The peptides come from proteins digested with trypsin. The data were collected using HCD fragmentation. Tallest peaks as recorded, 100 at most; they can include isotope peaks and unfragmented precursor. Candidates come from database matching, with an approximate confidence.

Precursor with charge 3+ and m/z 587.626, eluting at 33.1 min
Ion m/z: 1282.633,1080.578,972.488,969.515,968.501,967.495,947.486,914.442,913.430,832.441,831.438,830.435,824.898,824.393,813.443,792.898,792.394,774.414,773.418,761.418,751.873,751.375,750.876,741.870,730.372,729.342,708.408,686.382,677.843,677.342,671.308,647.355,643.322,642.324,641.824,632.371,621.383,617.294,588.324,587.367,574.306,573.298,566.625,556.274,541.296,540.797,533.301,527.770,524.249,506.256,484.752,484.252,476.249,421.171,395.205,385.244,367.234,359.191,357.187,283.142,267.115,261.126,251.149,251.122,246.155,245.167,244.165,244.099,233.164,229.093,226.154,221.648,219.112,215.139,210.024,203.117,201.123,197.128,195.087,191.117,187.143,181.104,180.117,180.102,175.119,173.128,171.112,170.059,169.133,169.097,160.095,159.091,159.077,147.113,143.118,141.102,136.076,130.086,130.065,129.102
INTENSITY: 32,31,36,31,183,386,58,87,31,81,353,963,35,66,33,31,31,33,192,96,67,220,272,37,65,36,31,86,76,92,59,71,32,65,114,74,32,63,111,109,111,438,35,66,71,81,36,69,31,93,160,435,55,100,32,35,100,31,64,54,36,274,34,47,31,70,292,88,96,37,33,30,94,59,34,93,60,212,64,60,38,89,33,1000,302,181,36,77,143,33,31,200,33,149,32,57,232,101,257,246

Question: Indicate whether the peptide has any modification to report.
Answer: Yes, the peptide has oxidation on M2.

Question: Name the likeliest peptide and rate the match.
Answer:
1. LM(ox)FASDIHGSLPATER (almost certain)

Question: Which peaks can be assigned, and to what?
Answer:
mz,ion
175.119,y(1)
197.128,b(2)-CH4SO
261.126,b(2)
395.205,IHGS internal
421.171,FASD internal
476.249,y(4)
484.252,y(9)++
484.752,y(9)++ iso1
540.797,y(10)++
541.296,y(10)++ iso1
556.274,y(5)-NH3
573.298,y(5)
574.306,y(5) iso1
617.294,b(6)-CH4SO
641.824,y(12)++
642.324,y(12)++ iso1
677.342,y(13)++
677.843,y(13)++ iso1
686.382,y(6)
730.372,b(7)-CH4SO
741.870,y(14)-H2O++
750.876,y(14)++
751.375,y(14)++ iso1
751.873,y(14)++ iso2
773.418,y(7)
792.394,y(15)-CH4SO++
792.898,y(15)-CH4SO++ iso1
824.393,y(15)++
824.898,y(15)++ iso1
830.435,y(8)
831.438,y(8) iso1
832.441,y(8) iso2
913.430,b(8)-H2O
967.495,y(9)
968.501,y(9) iso1
1080.578,y(10)
1282.633,y(12)

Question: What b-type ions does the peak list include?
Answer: b2.

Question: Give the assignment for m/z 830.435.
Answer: The peak at m/z 830.435 is assigned to y(8), which represents the last 8 residues (GSLPATER), charge 1+.

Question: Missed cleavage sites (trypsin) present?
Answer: No, none.